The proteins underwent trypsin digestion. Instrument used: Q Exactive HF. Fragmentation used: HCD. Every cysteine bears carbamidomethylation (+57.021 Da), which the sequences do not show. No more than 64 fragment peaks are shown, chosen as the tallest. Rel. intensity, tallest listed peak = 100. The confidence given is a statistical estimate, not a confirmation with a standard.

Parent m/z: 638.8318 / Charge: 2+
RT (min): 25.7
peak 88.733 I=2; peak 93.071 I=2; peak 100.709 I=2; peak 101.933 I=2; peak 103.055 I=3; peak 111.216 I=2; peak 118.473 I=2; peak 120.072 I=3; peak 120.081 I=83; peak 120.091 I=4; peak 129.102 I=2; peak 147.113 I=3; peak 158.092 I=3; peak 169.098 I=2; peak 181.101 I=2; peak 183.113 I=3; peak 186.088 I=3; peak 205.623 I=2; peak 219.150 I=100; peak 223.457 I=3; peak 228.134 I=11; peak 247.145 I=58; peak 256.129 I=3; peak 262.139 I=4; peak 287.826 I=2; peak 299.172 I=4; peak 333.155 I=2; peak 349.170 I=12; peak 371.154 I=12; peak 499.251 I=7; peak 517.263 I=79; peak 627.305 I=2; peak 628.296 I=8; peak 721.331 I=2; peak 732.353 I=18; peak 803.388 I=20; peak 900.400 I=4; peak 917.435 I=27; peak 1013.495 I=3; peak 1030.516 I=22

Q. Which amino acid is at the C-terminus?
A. Lysine (K)

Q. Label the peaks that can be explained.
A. 147.113 y1, 262.139 y2, 349.170 y3, 517.263 y5, 732.353 y7, 803.388 y8, 917.435 y9, 1030.516 y10, 247.145 b2, 129.102 y1-H2O, 499.251 y5-H2O, 627.305 y6-H2O, 628.296 y6-NH3, 900.400 y9-NH3, 1013.495 y10-NH3, 219.150 a2, 158.092 internal-NA-CO, 169.098 internal-PA, 186.088 internal-NA, 228.134 internal-IN, 256.129 internal-PAS, 299.172 internal-INA, 371.154 internal-PASD, 120.081 Imm-F

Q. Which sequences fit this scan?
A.
1. FVINASQPASDK	0.99

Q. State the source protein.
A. 60S ribosomal protein L22 (SMACR_06549, A0A8S8ZXL2), residues 20 to 31.